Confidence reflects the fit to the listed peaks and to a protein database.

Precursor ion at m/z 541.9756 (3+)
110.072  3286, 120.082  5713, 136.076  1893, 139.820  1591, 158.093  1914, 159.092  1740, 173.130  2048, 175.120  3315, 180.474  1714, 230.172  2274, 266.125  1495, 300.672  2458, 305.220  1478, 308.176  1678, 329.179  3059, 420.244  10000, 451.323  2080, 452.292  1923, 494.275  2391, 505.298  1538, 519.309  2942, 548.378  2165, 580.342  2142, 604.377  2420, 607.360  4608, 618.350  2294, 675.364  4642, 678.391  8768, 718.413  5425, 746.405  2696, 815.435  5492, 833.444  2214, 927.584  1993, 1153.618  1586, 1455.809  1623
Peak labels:
175.120	y1 +R
494.275	y4 +FTA
607.360	y5 +L
678.391	y6 +A
420.244	b1 +(tmtpro)-D
618.350	b3 +PT
675.364	b4 +G
746.405	b5 +A
833.444	b6 +S
158.093	y1-NH3
815.435	b6-H2O
718.413	a5
120.082	Imm-F
Proposed peptide: (tmtpro)-DPTGASIALFTAR
Conf.: 0.99
Also possible: none
Modified residues: a TMTpro tag on the N-terminus | Molecular formula: C66[13C]7H119N17[15N]2O22 | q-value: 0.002 | Source protein: Tyrosine-protein phosphatase non-receptor type 9 (Ptpn9, O35239) | Position in protein: 103-115 | Taxon: Mus musculus | Residues the ladder does not order: P2-T3, F10-A12

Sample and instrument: Species sampled: Mus musculus. Sample details: material: medial prefrontal cortex. Enzyme: trypsin. Which instrument? Orbitrap Fusion Lumos.